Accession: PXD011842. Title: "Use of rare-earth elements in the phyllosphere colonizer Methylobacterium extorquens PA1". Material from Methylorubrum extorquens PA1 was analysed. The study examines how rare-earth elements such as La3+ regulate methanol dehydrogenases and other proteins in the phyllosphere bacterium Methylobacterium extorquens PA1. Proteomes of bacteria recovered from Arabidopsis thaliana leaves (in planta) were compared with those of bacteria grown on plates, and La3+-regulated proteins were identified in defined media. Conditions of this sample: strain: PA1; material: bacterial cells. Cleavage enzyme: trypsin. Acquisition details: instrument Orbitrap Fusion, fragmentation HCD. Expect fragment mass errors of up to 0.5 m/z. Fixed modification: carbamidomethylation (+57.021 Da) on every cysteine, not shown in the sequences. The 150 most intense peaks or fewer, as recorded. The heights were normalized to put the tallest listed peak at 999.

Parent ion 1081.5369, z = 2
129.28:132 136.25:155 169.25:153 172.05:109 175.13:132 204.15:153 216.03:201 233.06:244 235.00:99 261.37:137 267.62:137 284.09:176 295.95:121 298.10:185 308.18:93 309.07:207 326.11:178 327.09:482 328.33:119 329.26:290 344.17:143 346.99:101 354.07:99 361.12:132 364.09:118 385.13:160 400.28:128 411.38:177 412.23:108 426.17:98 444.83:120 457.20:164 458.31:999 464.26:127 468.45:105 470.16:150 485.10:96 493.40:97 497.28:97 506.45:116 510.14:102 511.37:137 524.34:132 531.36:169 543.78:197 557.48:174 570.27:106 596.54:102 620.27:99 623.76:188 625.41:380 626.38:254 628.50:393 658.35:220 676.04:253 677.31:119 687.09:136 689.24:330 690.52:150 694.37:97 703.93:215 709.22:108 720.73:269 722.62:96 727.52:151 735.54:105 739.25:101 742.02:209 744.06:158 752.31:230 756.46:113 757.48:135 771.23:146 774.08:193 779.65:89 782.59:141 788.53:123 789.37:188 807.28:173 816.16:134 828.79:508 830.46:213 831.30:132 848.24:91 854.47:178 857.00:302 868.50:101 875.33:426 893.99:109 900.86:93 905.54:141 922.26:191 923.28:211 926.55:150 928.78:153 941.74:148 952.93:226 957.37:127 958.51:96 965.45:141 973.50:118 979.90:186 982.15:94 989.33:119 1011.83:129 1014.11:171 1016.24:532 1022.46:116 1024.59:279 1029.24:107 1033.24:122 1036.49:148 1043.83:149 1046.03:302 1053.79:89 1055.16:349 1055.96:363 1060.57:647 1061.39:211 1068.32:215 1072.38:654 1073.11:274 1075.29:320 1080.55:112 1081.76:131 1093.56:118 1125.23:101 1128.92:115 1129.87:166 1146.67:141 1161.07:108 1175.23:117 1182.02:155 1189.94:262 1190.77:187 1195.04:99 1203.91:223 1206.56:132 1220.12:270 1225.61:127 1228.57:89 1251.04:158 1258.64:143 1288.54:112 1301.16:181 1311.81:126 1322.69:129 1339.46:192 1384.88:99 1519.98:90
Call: QSQLADACVFTLAEGLPWR
Estimated probability: 0.99
Other possibilities: none
Chemical formula: C96H148N26O29S
Error: -1.6 ppm
Bonds covered: 8 of 18
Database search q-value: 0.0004
Protein's organism: Methylorubrum extorquens
Precursor neutral mass: 2161.059 Da
Residues whose order the peaks leave open: Q1-D6, A7-V9, F10-T11, G15-L16, P17-W18
Peaks accounted for:
175.13 → y1
458.31 → y3
511.37 → b5-NH3
625.41 → b6-H2O
628.50 → y5
757.48 → y6
828.79 → y7
941.74 → y8
973.50 → b9
1072.38 → parent-H2O^2
1189.94 → y10
1190.77 → y10 13C
1519.98 → y13